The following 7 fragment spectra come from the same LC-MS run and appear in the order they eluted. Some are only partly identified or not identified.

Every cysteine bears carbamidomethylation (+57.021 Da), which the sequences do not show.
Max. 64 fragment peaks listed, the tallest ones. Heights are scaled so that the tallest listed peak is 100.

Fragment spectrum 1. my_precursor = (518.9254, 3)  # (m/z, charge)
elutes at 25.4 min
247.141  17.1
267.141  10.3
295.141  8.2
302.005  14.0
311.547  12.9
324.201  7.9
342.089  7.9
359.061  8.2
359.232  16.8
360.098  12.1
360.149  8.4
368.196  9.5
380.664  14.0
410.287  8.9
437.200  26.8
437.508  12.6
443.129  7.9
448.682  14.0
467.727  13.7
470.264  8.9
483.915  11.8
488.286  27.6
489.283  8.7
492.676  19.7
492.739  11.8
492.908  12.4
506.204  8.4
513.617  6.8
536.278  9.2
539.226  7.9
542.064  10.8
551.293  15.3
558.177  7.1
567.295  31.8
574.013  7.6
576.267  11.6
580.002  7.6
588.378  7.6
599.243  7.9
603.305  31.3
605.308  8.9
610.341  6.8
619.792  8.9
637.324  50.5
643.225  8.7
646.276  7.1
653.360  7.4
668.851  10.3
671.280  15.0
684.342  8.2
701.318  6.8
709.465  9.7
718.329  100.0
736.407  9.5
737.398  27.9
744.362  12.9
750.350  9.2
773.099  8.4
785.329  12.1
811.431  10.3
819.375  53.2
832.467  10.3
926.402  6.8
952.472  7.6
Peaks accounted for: 359.232 [y3 +IAR], 488.286 [y4 +E], 603.305 [y5 +D], 718.329 [y6 +D], 819.375 [y7 +T], 637.324 [b6], 736.407 [b7 +V], 952.472 [b9 +TD], 470.264 [y4-H2O], 701.318 [y6-NH3], 619.792 [y11-NH3 2+], 467.727 [b9-H2O 2+], 342.089 [int DDE-H2O], 360.098 [int DDE]
Match: SLVHEAVTDDEIAR
Match confidence: highly likely, 90%
Close rivals: none found
PTMs: none
Measured neutral mass: 1553.754 Da
Order not fixed by the main ion series: S1-A6, I12-R14

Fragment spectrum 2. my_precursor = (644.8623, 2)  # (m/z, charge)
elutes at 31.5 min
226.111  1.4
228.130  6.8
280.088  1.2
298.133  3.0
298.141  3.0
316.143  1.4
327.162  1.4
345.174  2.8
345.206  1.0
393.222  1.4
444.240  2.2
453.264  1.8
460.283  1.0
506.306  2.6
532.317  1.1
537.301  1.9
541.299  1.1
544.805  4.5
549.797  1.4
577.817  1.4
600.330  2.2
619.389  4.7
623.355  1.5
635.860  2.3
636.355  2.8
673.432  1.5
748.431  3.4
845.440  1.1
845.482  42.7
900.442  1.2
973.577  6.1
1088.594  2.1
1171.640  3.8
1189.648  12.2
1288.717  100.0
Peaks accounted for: 393.222 [y3 +FAR], 506.306 [y4 +L], 619.389 [y5 +I], 748.431 [y6 +E], 845.482 [y7 +P], 973.577 [y8 +K], 1088.594 [y9 +D], 544.805 [y9 2+], 1189.648 [y10 +T], 444.240 [b4], 541.299 [b5 +P], 1171.640 [y10-H2O], 298.141 [b3-H2O], 327.162 [b6-NH3 2+], 635.860 [parent-H2O 2+], 636.355 [parent-NH3 2+], 1288.717 [parent], 345.174 [int TDK]
Match: VTDKPEILFAR
Match confidence: almost certain, 99%
Close rivals: none found
PTMs: none
Measured neutral mass: 1287.710 Da
Order not fixed by the main ion series: F9-R11

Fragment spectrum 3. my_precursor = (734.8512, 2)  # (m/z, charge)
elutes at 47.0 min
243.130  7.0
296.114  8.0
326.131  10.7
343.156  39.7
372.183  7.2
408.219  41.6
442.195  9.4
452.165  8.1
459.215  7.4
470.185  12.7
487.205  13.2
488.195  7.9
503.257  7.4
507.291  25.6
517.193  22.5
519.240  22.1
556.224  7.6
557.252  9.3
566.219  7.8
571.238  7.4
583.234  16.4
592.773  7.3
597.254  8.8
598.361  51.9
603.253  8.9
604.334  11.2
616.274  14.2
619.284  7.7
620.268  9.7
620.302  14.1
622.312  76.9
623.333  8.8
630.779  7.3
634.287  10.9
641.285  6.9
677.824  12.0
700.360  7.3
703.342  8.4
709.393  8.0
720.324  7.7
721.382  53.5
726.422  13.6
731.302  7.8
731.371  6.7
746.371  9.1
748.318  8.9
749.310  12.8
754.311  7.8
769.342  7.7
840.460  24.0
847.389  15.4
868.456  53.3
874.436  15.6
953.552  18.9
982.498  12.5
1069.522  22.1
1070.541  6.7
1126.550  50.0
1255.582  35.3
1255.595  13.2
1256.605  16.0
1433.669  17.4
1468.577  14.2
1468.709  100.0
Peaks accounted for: 408.219 [y3 +NFK], 507.291 [y4 +V], 622.312 [y5 +D], 721.382 [y6 +V], 868.456 [y7 +F], 982.498 [y8 +N], 1069.522 [y9 +S], 1126.550 [y10 +G], 1255.595 [y11 +E], 677.824 [y12 2+ +V], 343.156 [b3 +NVE], 487.205 [b5 +GS], 748.318 [b7 +NF], 847.389 [b8 +V], 619.284 [y11-H2O 2+], 326.131 [b3-NH3], 470.185 [b5-NH3], 583.234 [b6-H2O], 731.302 [b7-NH3], 459.215 [a5], 720.324 [a7], 1256.605 [y11 13C]
Match: NVEGSNFVDVNFK
Match confidence: almost certain, 99%
Close rivals: none found
PTMs: none
Measured neutral mass: 1467.688 Da
Order not fixed by the main ion series: N11-K13

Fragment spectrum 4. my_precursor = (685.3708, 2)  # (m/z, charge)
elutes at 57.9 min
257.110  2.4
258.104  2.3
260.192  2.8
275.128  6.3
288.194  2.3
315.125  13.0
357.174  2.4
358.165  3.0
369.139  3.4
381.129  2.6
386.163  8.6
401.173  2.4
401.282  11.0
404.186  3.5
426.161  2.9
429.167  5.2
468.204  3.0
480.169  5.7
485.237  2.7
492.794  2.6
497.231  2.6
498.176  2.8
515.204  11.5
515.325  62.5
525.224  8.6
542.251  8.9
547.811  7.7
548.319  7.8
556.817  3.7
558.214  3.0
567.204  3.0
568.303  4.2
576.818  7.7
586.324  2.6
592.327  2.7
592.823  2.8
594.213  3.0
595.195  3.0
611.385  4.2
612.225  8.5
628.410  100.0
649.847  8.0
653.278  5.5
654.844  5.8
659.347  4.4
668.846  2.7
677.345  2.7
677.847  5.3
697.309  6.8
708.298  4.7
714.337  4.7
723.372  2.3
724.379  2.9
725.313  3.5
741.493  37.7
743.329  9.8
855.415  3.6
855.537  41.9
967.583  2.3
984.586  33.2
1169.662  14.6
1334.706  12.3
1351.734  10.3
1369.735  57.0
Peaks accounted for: 401.282 [y3 +LLR], 515.325 [y4 +N], 855.537 [y7 +QIV], 984.586 [y8 +E], 492.794 [y8 2+], 556.817 [y9 2+ +Q], 1169.662 [y10 +G], 258.104 [b3 +EAG], 386.163 [b4 +Q], 515.204 [b5 +E], 855.415 [b8 +QIV], 547.811 [y9-H2O 2+], 548.319 [y9-NH3 2+], 576.818 [y10-NH3 2+], 369.139 [b4-NH3], 498.176 [b5-NH3], 1369.735 [parent], 315.125 [int GQE]
Match: EAGQEQIVNLLR
Match confidence: about even, 50%
Close rivals: EAGQEQVINLLR [about even, 45%]
Measured neutral mass: 1368.727 Da

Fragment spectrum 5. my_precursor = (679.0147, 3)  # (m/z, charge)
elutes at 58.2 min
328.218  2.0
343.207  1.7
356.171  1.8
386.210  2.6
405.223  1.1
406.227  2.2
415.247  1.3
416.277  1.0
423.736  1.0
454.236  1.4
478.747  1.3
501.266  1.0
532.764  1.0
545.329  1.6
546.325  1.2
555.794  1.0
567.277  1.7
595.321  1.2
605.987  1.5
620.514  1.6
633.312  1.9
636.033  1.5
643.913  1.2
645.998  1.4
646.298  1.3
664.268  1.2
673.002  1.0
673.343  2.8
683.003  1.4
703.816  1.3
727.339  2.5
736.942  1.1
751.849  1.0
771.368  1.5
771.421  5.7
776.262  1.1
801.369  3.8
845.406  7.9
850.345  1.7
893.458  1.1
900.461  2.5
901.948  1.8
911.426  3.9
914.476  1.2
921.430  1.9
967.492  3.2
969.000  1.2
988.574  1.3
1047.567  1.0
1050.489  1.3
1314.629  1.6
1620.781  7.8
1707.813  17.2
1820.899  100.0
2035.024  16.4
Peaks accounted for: 416.277 [y4], 545.329 [y5 +E], 771.421 [y7 +PE], 386.210 [y7 2+], 900.461 [y8 +E], 1620.781 [y14], 1707.813 [y15 +S], 1820.899 [y16 +L], 967.492 [y17 2+ +I], 328.218 [b3 +TIL], 415.247 [b4 +S], 405.223 [b8 2+], 845.406 [y15-H2O 2+], 901.948 [y16-H2O 2+], 801.369 [b14-H2O 2+], 673.002 [parent-H2O 3+], 673.343 [parent-NH3 3+], 2035.024 [parent]
Match: TILSGIHSYYEPEELVGK
Match confidence: highly likely, 90%
Close rivals: none found
PTMs: none
Measured neutral mass: 2034.022 Da
Order not fixed by the main ion series: G5-S8, P12-E13, L15-K18

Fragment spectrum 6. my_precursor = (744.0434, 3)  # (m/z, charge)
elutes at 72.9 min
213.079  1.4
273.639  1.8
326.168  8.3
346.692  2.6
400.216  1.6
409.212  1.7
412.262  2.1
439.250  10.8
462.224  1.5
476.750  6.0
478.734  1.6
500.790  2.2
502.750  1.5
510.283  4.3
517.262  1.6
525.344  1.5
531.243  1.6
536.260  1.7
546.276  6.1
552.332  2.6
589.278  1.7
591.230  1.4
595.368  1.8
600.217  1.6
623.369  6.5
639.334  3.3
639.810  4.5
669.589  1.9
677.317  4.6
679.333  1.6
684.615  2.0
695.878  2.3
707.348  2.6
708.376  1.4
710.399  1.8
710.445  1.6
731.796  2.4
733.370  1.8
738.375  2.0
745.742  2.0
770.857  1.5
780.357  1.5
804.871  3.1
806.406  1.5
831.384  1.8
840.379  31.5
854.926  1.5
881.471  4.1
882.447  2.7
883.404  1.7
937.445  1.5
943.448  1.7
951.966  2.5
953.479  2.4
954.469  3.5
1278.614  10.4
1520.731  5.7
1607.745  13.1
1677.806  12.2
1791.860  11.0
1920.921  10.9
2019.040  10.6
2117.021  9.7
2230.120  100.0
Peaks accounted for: 409.212 [y3 +FSR], 546.276 [y4 +H], 273.639 [y4 2+], 677.317 [y5 +M], 840.379 [y6 +Y], 1278.614 [y10], 639.810 [y10 2+], 1520.731 [y13 +GNA], 1607.745 [y14 +S], 1791.860 [y16 +LA], 1920.921 [y17 +E], 2117.021 [y19 +PV], 439.250 [b4], 552.332 [b5 +L], 623.369 [b6 +A], 710.399 [b7 +S], 881.471 [b9 +GN], 831.384 [y15-NH3 2+], 738.375 [parent-NH3 3+], 2230.120 [parent], 326.168 [int PVE], 510.283 [int PVELA]
Match: LPVELASGNAPDLIYMHFSR
Match confidence: almost certain, 99%
Close rivals: none found
PTMs: none
Measured neutral mass: 2229.108 Da
Order not fixed by the main ion series: P2-V3, G8-N9, P11-I14, F18-R20

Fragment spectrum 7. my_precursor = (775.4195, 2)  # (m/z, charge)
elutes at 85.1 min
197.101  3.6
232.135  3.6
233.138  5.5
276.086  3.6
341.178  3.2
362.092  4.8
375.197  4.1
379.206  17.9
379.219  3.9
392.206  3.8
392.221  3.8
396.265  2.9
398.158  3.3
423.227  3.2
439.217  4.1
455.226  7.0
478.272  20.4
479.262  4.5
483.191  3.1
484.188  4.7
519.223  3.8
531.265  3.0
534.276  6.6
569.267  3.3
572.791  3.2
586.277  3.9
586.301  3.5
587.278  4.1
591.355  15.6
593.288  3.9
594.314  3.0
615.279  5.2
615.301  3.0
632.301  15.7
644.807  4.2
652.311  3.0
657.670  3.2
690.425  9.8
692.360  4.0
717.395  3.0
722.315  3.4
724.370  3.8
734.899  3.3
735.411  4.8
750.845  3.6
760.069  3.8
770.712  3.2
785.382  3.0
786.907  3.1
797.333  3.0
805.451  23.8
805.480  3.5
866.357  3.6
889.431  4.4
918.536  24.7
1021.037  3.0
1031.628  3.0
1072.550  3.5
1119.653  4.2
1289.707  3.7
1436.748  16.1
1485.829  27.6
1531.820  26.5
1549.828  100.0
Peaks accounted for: 232.135 [y2 +GR], 379.206 [y3 +F], 478.272 [y4 +V], 591.355 [y5 +I], 690.425 [y6 +V], 805.451 [y7 +D], 918.536 [y8 +L], 1031.628 [y9 +L], 1289.707 [y12 +GNS], 1436.748 [y13 +M[Oxidation]], 519.223 [b5], 632.301 [b6 +L], 1072.550 [b10], 615.279 [b6-NH3], 1549.828 [parent]
Match: LM[Oxidation]GNSLLDVIVFGR
Match confidence: almost certain, 99%
Close rivals: none found
PTMs: oxidation on M2
Measured neutral mass: 1548.824 Da
Order not fixed by the main ion series: G3-S5, G13-R14

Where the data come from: The digestion used trypsin.